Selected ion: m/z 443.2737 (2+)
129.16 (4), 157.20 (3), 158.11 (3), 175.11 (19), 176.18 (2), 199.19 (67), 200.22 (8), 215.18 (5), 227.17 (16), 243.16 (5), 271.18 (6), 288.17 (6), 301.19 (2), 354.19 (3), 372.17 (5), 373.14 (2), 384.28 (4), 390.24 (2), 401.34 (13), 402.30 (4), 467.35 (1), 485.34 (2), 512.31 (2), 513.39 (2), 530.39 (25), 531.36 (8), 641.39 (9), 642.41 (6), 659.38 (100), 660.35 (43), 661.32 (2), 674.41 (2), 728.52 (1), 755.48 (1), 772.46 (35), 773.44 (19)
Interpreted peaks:
y1 +R: 175.11
y2 +L: 288.17
y3 +L: 401.34
y4 +E: 530.39
y5 +E: 659.38
y6 +L: 772.46
b2 +LL: 227.17
b4 +EE: 485.34
y1-H2O: 157.20
y1-NH3: 158.11
y2-NH3: 271.18
y3-NH3: 384.28
y4-H2O: 512.31
y4-NH3: 513.39
y5-H2O: 641.39
y6-NH3: 755.48
b4-H2O: 467.35
a2: 199.19
y3 isotope: 402.30
y4 isotope: 531.36
y5 isotope: 660.35
y6 isotope: 773.44
First choice: LLEELLR, weak; or ILEELLR, weak
Observed mass: 884.533 Da

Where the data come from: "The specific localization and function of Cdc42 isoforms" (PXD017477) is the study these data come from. The sample was prepared from Homo sapiens. Sample details: strain: HEK; material: cell lysate; extract: GFP-Trap immunoprecipitation, on-bead trypsin/LysC digest; time: 2 days after transfection. Cleaved with trypsin. Tandem mass spectra were obtained on Orbitrap Fusion by means of HCD fragmentation. The fragment scans are low resolution (about ±0.5 m/z).